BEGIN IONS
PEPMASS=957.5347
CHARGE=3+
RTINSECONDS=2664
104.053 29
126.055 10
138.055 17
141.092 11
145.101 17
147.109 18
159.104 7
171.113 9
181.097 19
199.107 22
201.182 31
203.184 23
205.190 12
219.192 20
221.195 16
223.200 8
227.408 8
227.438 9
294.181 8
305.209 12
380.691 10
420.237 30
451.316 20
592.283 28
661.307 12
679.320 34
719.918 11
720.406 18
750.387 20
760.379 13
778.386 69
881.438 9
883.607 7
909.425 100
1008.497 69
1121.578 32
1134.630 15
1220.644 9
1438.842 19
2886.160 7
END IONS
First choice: [iTRAQ8plex]-N[Deamidated]GDSVMVLPTIPEEEAK[iTRAQ8plex]K[iTRAQ8plex] - confident, 99%
Modifications: an iTRAQ 8-plex tag on the N-terminus, deamidation on N1, an iTRAQ 8-plex tag on K17 and an iTRAQ 8-plex tag on K18 | Chemical formula: C105[13C]21H212N29[15N]3O40S | Monoisotopic mass: 2869.5875 Da | Explained intensity: 66% | Bonds covered: 10 of 17 | Neutral mass: 2869.582 Da
Marked peaks:
104.053  imm(M)
171.113  internal PT-CO
181.097  internal PT-H2O
199.107  internal PT
305.209  tag ion
420.237  b1+
451.316  y1+
592.283  b3+
661.307  b4-H2O+
679.320  b4+
719.918  y7++
750.387  a5+
760.379  b5-H2O+
778.386  b5+
883.607  y2+
909.425  b6+
1008.497  b7+
1121.578  b8+
1438.842  y7+

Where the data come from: The material is from Capra hircus. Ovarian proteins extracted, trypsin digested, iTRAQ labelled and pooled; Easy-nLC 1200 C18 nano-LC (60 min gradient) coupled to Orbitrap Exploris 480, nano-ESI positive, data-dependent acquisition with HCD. The sample: strain: Anhui white goat; material: ovary; itraq mix: prepubertal and pubertal ovaries. Protease: trypsin.